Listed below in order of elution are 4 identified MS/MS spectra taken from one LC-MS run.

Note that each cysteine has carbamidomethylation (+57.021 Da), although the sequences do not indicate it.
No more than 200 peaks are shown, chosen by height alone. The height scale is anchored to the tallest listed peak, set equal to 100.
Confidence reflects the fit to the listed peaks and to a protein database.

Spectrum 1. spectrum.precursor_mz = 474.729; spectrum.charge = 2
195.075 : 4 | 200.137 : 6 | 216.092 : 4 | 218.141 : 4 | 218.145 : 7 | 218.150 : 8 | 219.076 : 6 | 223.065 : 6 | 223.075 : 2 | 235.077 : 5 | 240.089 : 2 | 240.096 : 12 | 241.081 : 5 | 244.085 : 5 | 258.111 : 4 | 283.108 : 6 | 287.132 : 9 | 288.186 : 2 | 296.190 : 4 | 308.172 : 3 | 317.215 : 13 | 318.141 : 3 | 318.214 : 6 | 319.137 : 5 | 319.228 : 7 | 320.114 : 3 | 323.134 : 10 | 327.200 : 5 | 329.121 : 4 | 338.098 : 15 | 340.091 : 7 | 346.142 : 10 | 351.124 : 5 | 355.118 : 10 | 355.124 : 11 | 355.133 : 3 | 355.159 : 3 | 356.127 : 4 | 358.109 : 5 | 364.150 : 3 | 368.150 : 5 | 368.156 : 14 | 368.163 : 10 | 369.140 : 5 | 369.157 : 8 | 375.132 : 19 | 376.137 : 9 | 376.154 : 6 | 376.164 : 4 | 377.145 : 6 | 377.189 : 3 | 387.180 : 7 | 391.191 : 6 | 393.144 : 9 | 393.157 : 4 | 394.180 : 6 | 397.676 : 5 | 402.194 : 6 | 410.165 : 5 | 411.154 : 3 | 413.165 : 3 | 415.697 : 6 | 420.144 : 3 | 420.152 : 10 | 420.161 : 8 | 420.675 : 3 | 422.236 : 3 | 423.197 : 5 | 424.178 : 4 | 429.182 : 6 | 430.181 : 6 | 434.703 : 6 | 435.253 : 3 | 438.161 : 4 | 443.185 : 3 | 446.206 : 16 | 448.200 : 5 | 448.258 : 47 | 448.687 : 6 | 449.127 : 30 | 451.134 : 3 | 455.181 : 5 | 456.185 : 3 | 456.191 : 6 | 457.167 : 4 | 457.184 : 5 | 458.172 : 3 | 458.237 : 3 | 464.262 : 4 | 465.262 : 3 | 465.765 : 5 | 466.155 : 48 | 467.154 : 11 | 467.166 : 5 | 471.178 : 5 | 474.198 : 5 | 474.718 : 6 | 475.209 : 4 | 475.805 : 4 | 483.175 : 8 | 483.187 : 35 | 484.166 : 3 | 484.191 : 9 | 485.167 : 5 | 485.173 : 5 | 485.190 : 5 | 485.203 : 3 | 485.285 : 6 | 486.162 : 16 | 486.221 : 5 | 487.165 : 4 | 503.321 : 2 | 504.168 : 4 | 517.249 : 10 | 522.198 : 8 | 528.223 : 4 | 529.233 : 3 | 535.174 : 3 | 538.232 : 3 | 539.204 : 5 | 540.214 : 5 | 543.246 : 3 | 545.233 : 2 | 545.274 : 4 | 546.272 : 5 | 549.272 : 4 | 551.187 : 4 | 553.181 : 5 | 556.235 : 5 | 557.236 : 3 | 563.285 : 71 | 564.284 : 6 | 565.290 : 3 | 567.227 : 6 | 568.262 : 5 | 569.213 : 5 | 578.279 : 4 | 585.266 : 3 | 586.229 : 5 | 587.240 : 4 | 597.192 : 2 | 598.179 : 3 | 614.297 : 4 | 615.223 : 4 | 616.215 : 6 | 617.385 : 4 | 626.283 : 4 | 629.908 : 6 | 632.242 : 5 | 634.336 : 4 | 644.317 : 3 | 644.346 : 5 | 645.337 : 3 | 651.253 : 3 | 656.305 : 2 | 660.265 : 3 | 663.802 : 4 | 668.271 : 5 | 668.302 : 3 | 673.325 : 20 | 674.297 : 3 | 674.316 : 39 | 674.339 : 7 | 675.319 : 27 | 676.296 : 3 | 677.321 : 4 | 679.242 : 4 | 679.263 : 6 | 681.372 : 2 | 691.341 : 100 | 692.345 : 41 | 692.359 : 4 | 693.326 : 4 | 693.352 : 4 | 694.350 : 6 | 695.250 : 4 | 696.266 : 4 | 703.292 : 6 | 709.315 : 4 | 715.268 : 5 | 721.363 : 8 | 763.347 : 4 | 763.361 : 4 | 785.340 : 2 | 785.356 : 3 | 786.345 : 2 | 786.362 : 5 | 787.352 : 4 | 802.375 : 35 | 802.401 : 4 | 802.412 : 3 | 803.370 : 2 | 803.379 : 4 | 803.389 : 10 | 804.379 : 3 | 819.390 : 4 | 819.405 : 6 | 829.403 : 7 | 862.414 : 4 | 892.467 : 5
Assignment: EQQDMVAK
Certainty: confident, 99%
Taxon: Candidatus Lokiarchaeum
Fragment matches:
691.34,y(6)
563.29,y(5)
448.26,y(4)
692.35,y(6) isotope
674.32,y(6)-NH3
483.19,b(4)-H2O
802.38,y(7)-NH3
675.32,y(6)-NH3 isotope
673.33,y(6)-H2O
375.13,internal QDM
368.16,b(3)-H2O
317.22,y(3)
240.10,b(2)-H2O
346.14,internal DMV
376.14,internal QDM isotope
484.19,b(4)-H2O isotope
218.15,y(2)
564.28,y(5) isotope
819.41,y(7)
369.14,b(3)-NH3
474.20,internal QDMV
632.24,b(5)
485.19,b(4)-H2O 2nd isotope
241.08,b(2)-NH3
545.27,y(5)-H2O
693.35,y(6) 2nd isotope
258.11,b(2)
484.17,b(4)-NH3
565.29,y(5) 2nd isotope

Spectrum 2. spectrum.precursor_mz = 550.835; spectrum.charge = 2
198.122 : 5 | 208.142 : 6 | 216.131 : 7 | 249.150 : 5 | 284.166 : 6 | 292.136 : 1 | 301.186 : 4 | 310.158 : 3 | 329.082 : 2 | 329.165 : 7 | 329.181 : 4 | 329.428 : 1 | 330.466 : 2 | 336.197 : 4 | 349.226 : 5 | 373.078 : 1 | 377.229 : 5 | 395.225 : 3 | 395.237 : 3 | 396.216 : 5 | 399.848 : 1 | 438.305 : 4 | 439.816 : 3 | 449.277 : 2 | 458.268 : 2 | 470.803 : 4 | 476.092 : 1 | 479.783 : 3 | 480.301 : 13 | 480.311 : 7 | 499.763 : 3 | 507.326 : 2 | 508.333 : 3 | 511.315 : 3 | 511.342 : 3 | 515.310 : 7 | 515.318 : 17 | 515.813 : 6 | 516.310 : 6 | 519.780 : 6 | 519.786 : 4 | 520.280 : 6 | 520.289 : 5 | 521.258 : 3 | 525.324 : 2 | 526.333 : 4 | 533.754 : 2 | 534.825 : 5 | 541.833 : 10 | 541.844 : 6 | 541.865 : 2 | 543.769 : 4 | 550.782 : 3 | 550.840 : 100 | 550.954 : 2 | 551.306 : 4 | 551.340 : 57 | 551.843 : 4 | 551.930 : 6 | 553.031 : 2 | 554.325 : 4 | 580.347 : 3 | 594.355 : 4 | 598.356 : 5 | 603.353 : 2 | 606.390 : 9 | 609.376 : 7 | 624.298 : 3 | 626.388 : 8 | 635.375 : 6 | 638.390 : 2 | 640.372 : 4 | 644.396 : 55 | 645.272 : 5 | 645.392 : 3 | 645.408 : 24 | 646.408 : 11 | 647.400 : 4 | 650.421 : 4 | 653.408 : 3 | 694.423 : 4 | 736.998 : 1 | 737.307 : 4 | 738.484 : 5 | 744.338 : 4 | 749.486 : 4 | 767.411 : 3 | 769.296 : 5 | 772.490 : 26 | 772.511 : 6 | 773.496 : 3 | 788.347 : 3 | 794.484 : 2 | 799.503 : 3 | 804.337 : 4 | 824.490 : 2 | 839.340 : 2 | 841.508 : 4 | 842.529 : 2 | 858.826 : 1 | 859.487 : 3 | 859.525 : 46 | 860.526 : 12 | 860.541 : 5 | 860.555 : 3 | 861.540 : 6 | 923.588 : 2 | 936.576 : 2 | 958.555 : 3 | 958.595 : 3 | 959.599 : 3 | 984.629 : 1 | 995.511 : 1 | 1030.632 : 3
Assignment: AAVSKPVISTK
Certainty: confident, 99%
Taxon: Candidatus Lokiarchaeum
Fragment matches:
550.84,parent 2+
551.34,parent 2+ isotope
644.40,y(6)
859.53,y(8)
772.49,y(7)
515.32,y(10) 2+
860.53,y(8) isotope
541.83,parent-H2O 2+
626.39,y(6)-H2O
554.33,b(6)
526.33,a(6)
329.18,b(4)
438.31,internal KPVI
841.51,y(8)-H2O
551.84,parent 2+ 2nd isotope
301.19,a(4)
959.60,y(9) isotope
958.60,y(9)
773.50,y(7) isotope

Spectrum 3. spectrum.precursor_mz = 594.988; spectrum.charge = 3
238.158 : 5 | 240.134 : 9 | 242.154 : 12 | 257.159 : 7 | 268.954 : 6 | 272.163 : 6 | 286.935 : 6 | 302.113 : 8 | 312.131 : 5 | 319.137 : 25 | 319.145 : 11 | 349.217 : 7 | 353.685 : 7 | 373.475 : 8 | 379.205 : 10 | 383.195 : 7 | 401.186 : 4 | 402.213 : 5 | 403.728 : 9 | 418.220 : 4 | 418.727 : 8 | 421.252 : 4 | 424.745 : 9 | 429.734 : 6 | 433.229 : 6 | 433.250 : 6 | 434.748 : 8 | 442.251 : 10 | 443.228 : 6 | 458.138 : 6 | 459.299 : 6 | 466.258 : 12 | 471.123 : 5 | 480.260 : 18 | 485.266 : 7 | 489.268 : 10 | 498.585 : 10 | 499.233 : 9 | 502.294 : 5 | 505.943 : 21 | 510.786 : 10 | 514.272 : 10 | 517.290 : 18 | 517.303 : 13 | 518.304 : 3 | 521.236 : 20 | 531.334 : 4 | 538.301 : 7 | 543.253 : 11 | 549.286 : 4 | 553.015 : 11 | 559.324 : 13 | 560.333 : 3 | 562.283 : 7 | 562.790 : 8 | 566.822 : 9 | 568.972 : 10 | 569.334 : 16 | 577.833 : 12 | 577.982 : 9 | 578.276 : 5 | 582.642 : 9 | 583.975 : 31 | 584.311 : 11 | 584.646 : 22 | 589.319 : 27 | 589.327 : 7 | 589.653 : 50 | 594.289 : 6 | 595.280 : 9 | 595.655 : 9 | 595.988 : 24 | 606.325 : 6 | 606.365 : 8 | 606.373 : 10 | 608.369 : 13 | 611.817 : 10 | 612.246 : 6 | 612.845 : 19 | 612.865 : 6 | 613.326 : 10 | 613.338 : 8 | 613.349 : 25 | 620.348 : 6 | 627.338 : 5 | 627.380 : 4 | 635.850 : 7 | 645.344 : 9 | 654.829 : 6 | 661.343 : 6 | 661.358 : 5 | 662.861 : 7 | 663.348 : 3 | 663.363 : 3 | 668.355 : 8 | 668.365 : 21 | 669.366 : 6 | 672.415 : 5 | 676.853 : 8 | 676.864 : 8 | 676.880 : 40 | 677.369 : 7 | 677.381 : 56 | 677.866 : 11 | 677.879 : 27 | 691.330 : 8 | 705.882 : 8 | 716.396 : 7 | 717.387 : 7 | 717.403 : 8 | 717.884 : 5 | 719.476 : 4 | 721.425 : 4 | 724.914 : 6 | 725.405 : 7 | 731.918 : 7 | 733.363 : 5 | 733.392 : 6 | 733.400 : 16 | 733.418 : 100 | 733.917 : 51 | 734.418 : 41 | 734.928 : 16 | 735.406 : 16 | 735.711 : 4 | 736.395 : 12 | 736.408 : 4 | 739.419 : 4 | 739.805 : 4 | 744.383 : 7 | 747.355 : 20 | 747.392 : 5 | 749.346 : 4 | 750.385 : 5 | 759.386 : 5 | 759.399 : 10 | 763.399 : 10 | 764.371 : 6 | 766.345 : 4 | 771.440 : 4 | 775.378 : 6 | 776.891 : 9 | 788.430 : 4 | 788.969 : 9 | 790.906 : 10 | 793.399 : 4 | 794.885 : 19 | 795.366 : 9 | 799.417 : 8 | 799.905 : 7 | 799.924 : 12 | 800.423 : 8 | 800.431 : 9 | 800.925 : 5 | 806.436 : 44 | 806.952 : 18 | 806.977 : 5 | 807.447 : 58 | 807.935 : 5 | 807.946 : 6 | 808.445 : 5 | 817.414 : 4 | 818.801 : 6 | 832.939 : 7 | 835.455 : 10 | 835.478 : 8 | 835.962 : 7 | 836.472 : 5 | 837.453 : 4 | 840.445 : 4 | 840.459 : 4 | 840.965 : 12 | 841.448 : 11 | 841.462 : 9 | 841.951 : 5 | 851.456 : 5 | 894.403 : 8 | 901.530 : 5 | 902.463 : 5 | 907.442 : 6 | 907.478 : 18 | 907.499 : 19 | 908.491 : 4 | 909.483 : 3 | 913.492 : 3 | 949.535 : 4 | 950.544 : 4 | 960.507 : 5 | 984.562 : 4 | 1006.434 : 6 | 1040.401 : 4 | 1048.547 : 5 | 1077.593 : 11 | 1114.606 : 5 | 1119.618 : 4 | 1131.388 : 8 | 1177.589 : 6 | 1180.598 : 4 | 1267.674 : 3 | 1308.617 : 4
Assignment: GKPYIM(ox)GLTAEFLAQK
Certainty: confident, 99%
Taxon: Candidatus Lokiarchaeum
Fragment matches:
589.65,parent-NH3 3+ isotope
806.44,y(7)
589.32,parent-NH3 3+
907.48,y(8)
480.26,b(9)-H2O 2+
735.41,y(6)
559.32,b(5)
799.92,y(14) 2+ isotope
1077.59,y(10)
790.91,y(14)-NH3 2+
489.27,b(9) 2+
510.79,y(9) 2+
800.43,y(14) 2+ 2nd isotope
403.73,y(7) 2+
800.42,y(14) 2+ 2nd isotope
606.37,y(5)
799.42,y(14) 2+
257.16,y(2)-H2O
589.33,y(5)-NH3
717.39,y(6)-H2O
353.69,b(6) 2+
429.73,b(8)-H2O 2+
1177.59,b(11)
459.30,y(4)
800.93,y(14) 2+ 3rd isotope
1048.55,b(10)
788.43,y(7)-H2O
736.41,y(6) isotope

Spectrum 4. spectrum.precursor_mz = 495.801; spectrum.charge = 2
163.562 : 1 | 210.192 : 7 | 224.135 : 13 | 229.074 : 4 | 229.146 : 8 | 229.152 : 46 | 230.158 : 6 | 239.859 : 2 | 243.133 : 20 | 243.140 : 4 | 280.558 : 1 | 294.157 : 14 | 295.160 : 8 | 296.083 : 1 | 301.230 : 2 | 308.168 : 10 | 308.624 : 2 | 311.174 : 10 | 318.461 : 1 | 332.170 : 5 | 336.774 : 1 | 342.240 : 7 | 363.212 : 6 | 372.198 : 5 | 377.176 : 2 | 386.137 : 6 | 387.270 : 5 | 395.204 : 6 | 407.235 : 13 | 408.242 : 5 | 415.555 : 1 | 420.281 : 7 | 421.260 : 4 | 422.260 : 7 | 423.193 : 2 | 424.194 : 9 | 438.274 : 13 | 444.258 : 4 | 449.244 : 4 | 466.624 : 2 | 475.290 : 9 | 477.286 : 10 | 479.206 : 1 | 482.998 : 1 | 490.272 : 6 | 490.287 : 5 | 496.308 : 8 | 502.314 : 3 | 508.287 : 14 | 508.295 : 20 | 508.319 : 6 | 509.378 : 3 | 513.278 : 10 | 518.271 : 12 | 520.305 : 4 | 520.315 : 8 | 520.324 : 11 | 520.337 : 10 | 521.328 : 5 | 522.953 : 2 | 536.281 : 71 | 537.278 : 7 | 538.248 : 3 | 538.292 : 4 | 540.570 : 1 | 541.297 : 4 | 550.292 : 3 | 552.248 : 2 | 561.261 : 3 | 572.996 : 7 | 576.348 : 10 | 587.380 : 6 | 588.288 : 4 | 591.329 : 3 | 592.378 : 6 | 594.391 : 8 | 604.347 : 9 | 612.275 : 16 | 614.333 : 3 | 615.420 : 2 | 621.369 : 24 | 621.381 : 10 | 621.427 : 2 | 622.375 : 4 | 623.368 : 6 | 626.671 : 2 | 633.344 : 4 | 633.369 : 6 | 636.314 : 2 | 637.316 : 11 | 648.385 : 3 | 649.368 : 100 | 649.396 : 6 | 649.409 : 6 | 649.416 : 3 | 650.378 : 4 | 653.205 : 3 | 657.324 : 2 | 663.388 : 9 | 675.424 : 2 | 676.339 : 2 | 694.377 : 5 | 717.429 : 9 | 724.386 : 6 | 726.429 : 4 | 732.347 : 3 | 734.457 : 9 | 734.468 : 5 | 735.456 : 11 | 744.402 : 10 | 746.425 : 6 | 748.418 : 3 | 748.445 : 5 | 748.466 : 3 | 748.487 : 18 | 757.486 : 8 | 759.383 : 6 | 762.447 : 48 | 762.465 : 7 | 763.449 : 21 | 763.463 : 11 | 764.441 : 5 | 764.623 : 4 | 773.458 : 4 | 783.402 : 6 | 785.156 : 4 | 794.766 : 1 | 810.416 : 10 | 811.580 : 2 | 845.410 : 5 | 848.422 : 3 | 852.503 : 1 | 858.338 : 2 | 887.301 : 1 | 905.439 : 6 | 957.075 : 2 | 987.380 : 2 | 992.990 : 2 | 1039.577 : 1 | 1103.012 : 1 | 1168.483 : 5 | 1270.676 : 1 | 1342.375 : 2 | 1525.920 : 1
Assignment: LEVGHILPL
Certainty: confident, 99%
Taxon: Candidatus Lokiarchaeum
Fragment matches:
649.37,b(6)
536.28,b(5)
762.45,b(7)
229.15,y(2)
621.37,a(6)
763.45,b(7) isotope
243.13,b(2)
508.29,a(5)
294.16,internal VGH
518.27,b(5)-H2O
308.17,internal GHI
734.46,a(7)
342.24,y(3)
592.38,y(5)
649.41,y(6)
230.16,y(2) isotope
622.38,a(6) isotope
748.47,y(7)
423.19,internal EVGH

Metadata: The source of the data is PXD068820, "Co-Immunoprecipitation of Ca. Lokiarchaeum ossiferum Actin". Taxonomy: Candidatus Lokiarchaeum ossiferum. The study asks which proteins interact with the archaeal actin homologue (Lokiactin) in the Asgard archaeon Candidatus Lokiarchaeum ossiferum, as part of work on actin-dependent protrusion dynamics and crawling motility. Formaldehyde-crosslinked enrichment cultures were lysed, and Lokiactin complexes were immunoprecipitated with an anti-Lokiactin antibody, with IgG beads as the negative control, in replicate pull-downs. Sample conditions: material: formaldehyde-crosslinked cell lysate; treatment: anti-Lokiactin antibody pull-down; extract: immunoprecipitation, on-bead digest. Digestion was done with trypsin. Instrument | timsTOF HT.